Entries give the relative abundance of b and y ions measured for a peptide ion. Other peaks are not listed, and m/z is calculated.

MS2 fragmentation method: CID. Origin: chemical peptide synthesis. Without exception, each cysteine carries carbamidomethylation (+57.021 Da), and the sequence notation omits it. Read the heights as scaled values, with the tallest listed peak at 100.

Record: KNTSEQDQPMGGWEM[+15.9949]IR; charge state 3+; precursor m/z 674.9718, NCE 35
546.752 : 100 [y9++]
931.412 : 63 [b8]
864.403 : 34 [y7]
1092.496 : 24 [y9]
803.353 : 20 [b7]
580.256 : 19 [b10++]
610.781 : 17 [y10++]
564.281 : 16 [y4]
732.324 : 16 [y12++]
947.907 : 15 [y16++]
807.382 : 14 [y6]
637.278 : 14 [b12++]
560.267 : 13 [b5]
840.361 : 12 [y14++]
608.767 : 11 [b11++]
466.209 : 11 [b8++]
288.203 : 11 [y2]
730.317 : 11 [b13++]
750.360 : 10 [y5]
688.326 : 10 [b6]
868.356 : 9 [b15++]
514.736 : 8 [b9++]
924.898 : 8 [b16++]
995.444 : 7 [y8]
794.838 : 7 [b14++]
435.238 : 6 [y3]
375.684 : 5 [y5++]
402.180 : 5 [b7++]
890.885 : 5 [y15++]
432.705 : 4 [y7++]
431.225 : 4 [b4]
796.845 : 4 [y13++]
404.195 : 3 [y6++]
498.225 : 3 [y8++]
344.193 : 3 [b3]
668.295 : 3 [y11++]
1159.505 : 2 [b10]
1220.555 : 2 [y10]
1028.464 : 2 [b9]
243.145 : 2 [b2]
1216.526 : 1 [b11]
1273.548 : 1 [b12]
216.116 : 1 [b4++]
218.123 : 1 [y3++]
1459.627 : 1 [b13]
1463.641 : 1 [y12]
1335.582 : 1 [y11]

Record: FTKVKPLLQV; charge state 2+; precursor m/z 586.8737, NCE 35
528.334 : 100 [b9++]
569.366 : 55 [y5]
462.816 : 45 [y8++]
927.603 : 39 [b8]
796.529 : 32 [y7]
697.461 : 32 [y6]
476.287 : 30 [b4]
246.145 : 14 [y2]
359.229 : 13 [y3]
604.382 : 13 [b5]
513.340 : 12 [y9++]
924.624 : 12 [y8]
377.218 : 8 [b3]
249.123 : 7 [b2]
472.313 : 7 [y4]
814.519 : 6 [b7]
464.305 : 6 [b8++]
1055.661 : 3 [b9]
1025.672 : 2 [y9]
701.434 : 1 [b6]
407.763 : 1 [b7++]
349.234 : 1 [y6++]

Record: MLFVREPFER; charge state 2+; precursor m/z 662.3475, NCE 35
548.283 : 100 [y4]
776.412 : 67 [b6]
1149.576 : 54 [b9]
647.370 : 25 [b5]
677.325 : 18 [y5]
1020.534 : 12 [b8]
392.200 : 12 [b3]
245.132 : 11 [b2]
540.285 : 7 [y8++]
873.465 : 5 [b7]
466.751 : 3 [y7++]
596.827 : 3 [y9++]
491.269 : 2 [b4]
417.217 : 2 [y6++]
833.426 : 2 [y6]
304.162 : 2 [y2]
451.230 : 2 [y3]
1079.563 : 2 [y8]
932.495 : 2 [y7]
510.770 : 1 [b8++]
575.292 : 1 [b9++]
388.710 : 1 [b6++]
324.189 : 1 [b5++]
1192.647 : 1 [y9]
437.236 : 1 [b7++]
339.166 : 1 [y5++]

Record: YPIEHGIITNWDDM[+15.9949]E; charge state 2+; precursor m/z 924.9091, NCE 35
851.383 : 100 [b14++]
810.414 : 90 [b7]
1324.668 : 80 [b11]
1138.589 : 69 [b10]
777.865 : 58 [b13++]
711.229 : 50 [y5]
825.272 : 49 [y6]
1039.404 : 42 [y8]
1024.546 : 39 [b9]
1439.695 : 36 [b12]
843.377 : 34 [y14++]
1554.722 : 31 [b13]
794.851 : 23 [y13++]
640.309 : 21 [b5]
525.150 : 19 [y4]
410.123 : 17 [y3]
295.096 : 16 [y2]
1209.509 : 15 [y10]
697.330 : 11 [b6]
720.351 : 9 [b12++]
738.309 : 7 [y12++]
503.250 : 6 [b4]
1475.611 : 5 [y12]
1346.568 : 5 [y11]
1588.695 : 3 [y13]
1152.488 : 3 [y9]
462.253 : 2 [b8++]
374.207 : 2 [b3]
261.123 : 1 [b2]
926.320 : 1 [y7]

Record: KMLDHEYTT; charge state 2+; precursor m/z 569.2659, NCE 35
509.737 : 100 [b8++]
917.419 : 21 [b7]
459.213 : 20 [b7++]
754.355 : 12 [b6]
488.254 : 11 [b4]
625.313 : 8 [b5]
1009.430 : 8 [y8]
650.278 : 7 [y5]
221.113 : 6 [y2]
765.305 : 5 [y6]
878.389 : 4 [y7]
1018.466 : 4 [b8]
377.681 : 3 [b6++]
373.227 : 2 [b3]
384.177 : 2 [y3]
513.219 : 2 [y4]
505.218 : 1 [y8++]
260.143 : 1 [b2]
313.160 : 1 [b5++]
383.156 : 1 [y6++]

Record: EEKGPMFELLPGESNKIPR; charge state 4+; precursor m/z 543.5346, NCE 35
612.359 : 100 [y11++]
676.880 : 39 [y12++]
587.794 : 28 [b10++]
750.414 : 21 [y13++]
370.880 : 16 [y10+++]
638.349 : 9 [y17+++]
450.749 : 9 [y8++]
474.710 : 8 [b8++]
633.989 : 6 [b17+++]
672.302 : 5 [b6]
272.172 : 4 [y2]
387.187 : 4 [b3]
531.252 : 4 [b9++]
513.351 : 4 [y4]
1061.497 : 4 [b9]
636.321 : 3 [b11++]
596.294 : 3 [b16+++]
408.575 : 3 [y11+++]
948.413 : 3 [b8]
819.371 : 2 [b7]
385.256 : 2 [y3]
627.394 : 2 [y5]
666.340 : 2 [b18+++]
595.650 : 2 [y16+++]
357.716 : 2 [y6++]
422.238 : 2 [y7++]
714.426 : 2 [y6]
729.353 : 1 [b13++]
444.209 : 1 [b4]
664.831 : 1 [b12++]
681.363 : 1 [y18+++]
259.092 : 1 [b2]
997.543 : 1 [y9]
576.643 : 1 [y15+++]
815.935 : 1 [y14++]
950.480 : 1 [b17++]
175.119 : 1 [y1]
1174.581 : 1 [b10]
900.490 : 1 [y8]
336.655 : 1 [b6++]
314.200 : 1 [y5++]
843.468 : 1 [y7]
772.869 : 1 [b14++]
829.890 : 1 [b15++]
271.134 : 1 [b5++]
893.938 : 1 [b16++]
257.179 : 1 [y4++]
544.292 : 1 [y14+++]
193.132 : 1 [y3++]
999.006 : 1 [b18++]
222.608 : 1 [b4++]
864.461 : 1 [y15++]
194.097 : 1 [b3++]

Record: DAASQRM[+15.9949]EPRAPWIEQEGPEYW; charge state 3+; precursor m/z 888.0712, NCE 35
1229.558 : 100 [b21++]
1229.569 : 100 [b11]
1148.027 : 95 [b20++]
813.396 : 77 [b14++]
1006.468 : 70 [b17++]
1034.979 : 53 [b18++]
830.891 : 53 [y13++]
941.947 : 47 [b16++]
879.418 : 23 [y14++]
877.918 : 22 [b15++]
756.854 : 19 [b13++]
1037.421 : 14 [y8]
651.277 : 14 [y5]
615.288 : 11 [b11++]
780.320 : 10 [y6]
908.378 : 9 [y7]
368.160 : 9 [y2]
1150.505 : 9 [y9]
594.256 : 8 [y4]
905.378 : 7 [b8]
579.770 : 6 [b10++]
1203.053 : 5 [y19++]
1083.505 : 5 [b19++]
1159.537 : 4 [y18++]
629.300 : 4 [b6]
1017.457 : 4 [y16++]
1095.507 : 4 [y17++]
1158.532 : 3 [b10]
663.815 : 3 [b12++]
943.939 : 2 [y15++]
1433.637 : 2 [y11]
473.199 : 2 [b5]
1504.674 : 1 [y12]
453.193 : 1 [b8++]
345.140 : 1 [b4]
497.203 : 1 [y3]
1326.622 : 1 [b12]
1512.701 : 1 [b13]
1336.584 : 1 [y10]
315.154 : 1 [b6++]
258.108 : 1 [b3]
1660.775 : 1 [y13]

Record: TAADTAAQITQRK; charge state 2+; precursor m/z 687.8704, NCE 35
844.500 : 100 [y7]
601.828 : 97 [y11++]
602.278 : 97 [b7]
508.796 : 90 [y9++]
532.320 : 76 [y4]
773.463 : 67 [y6]
645.404 : 57 [y5]
915.537 : 56 [y8]
566.309 : 40 [y10++]
1016.585 : 35 [y9]
359.156 : 16 [b4]
1131.612 : 16 [y10]
431.272 : 14 [y3]
843.421 : 12 [b9]
531.241 : 12 [b6]
1202.649 : 12 [y11]
637.347 : 12 [y12++]
303.214 : 11 [y2]
730.337 : 9 [b8]
1228.628 : 9 [b12]
422.754 : 8 [y7++]
460.204 : 7 [b5]
244.129 : 5 [b3]
458.272 : 5 [y8++]
614.818 : 4 [b12++]
944.468 : 3 [b10]
387.235 : 2 [y6++]
1072.527 : 2 [b11]
1273.686 : 1 [y12]

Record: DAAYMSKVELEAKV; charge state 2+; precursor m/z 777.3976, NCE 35
1308.614 : 100 [b12]
1002.583 : 94 [y9]
1237.577 : 79 [b11]
1133.623 : 75 [y10]
719.884 : 63 [y13++]
648.847 : 60 [y11++]
995.450 : 52 [b9]
317.218 : 43 [y3]
688.388 : 37 [y6]
684.366 : 37 [y12++]
1108.534 : 34 [b10]
559.345 : 33 [y5]
866.408 : 32 [b8]
258.108 : 29 [b3]
915.551 : 28 [y8]
421.172 : 28 [b4]
787.456 : 26 [y7]
718.858 : 24 [b13++]
1296.687 : 23 [y11]
552.212 : 18 [b5]
446.261 : 17 [y4]
246.181 : 15 [y2]
639.244 : 15 [b6]
767.339 : 11 [b7]
567.315 : 9 [y10++]
654.811 : 8 [b12++]
619.292 : 5 [b11++]
1367.724 : 3 [y12]
394.232 : 2 [y7++]
554.771 : 2 [b10++]
1436.709 : 2 [b13]
458.279 : 2 [y8++]
498.229 : 1 [b9++]
384.173 : 1 [b7++]
1438.761 : 1 [y13]

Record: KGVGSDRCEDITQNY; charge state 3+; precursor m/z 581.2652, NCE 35
780.857 : 100 [b14++]
723.836 : 50 [b13++]
659.806 : 23 [b12++]
609.283 : 20 [b11++]
296.124 : 6 [y2]
182.081 : 4 [y1]
525.230 : 4 [y4]
552.741 : 3 [b10++]
424.183 : 2 [y3]
495.227 : 1 [b9++]
807.347 : 1 [y14++]
544.273 : 1 [b6]
638.314 : 1 [y5]
657.275 : 1 [y10++]
729.302 : 1 [y12++]
753.341 : 1 [y6]
430.706 : 1 [b8++]
429.246 : 1 [b5]
342.214 : 1 [b4]
778.836 : 1 [y13++]
882.384 : 1 [y7]
350.690 : 1 [b7++]
700.374 : 1 [b7]
285.192 : 1 [b3]
989.447 : 1 [b9]
1104.474 : 1 [b10]
186.124 : 1 [b2]
860.404 : 1 [b8]
215.126 : 1 [b5++]
1318.606 : 1 [b12]
1217.558 : 1 [b11]